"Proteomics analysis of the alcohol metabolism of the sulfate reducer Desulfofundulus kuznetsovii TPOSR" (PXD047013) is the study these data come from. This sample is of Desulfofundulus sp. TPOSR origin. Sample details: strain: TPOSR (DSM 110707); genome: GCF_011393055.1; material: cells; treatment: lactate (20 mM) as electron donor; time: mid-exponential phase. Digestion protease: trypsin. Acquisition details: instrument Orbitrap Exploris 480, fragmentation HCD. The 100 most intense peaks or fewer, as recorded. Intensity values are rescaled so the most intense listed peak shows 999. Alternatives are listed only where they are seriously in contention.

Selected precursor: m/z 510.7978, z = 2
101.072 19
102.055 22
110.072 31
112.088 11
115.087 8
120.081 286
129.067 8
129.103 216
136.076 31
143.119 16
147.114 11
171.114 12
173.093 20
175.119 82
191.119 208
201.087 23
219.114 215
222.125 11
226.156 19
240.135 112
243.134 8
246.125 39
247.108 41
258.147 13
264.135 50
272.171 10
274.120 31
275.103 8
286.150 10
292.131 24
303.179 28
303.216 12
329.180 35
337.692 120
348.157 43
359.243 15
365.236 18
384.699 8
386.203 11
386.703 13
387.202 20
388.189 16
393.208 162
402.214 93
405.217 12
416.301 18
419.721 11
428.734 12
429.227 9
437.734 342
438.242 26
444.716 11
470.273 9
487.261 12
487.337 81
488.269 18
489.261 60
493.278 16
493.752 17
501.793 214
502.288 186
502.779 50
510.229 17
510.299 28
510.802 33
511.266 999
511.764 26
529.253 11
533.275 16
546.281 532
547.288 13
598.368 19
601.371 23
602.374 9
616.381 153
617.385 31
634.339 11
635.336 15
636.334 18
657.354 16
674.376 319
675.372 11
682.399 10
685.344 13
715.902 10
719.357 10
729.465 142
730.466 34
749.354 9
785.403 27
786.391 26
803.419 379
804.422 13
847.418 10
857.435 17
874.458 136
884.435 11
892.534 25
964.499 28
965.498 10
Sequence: QYIEAIRK, probability 99%
PTMs: none | Elemental formula: C46H77N13O13 | Calculated mass: 1019.5764 Da | Error: +4.6 ppm | Matched intensity: 22% | Bond coverage: 7 of 7 | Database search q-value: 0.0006 | Protein: PhoH-like protein (SAMN02745219_00054, A0A1M6A8M2)
Annotated peaks: 129.10 is y1-H2O; 501.79 is p-H2O++; 502.29 is p-NH3++; 616.38 is y5; 729.47 is y6; 487.34 is y4; 264.14 is a2; 730.47 is y6 M+1; 510.80 is p++; 274.12 is b2-H2O; 136.08 is Imm-Y; 617.39 is y5 M+1; 892.53 is y7; 292.13 is b2; 102.06 is Imm-E; 387.20 is b3-H2O; 101.07 is a1; 598.37 is y5-H2O; 365.24 is y6++; 416.30 is y3; 388.19 is b3-NH3; 405.22 is b3; 303.22 is y2; 147.11 is y1; 112.09 is Imm-R-NH3; 429.23 is b7-NH3++; 470.27 is int. EAIR; 275.10 is b2-NH3
Probably co-isolated: FAEKGWQR (2+), giving 175.12 is y1; 219.11 is b2; 303.18 is y2; 348.16 is b3; 489.26 is y3; 533.28 is b5; 546.28 is y4; 674.38 is y5; 719.36 is b6; 803.42 is y6; 847.42 is b7; 874.46 is y7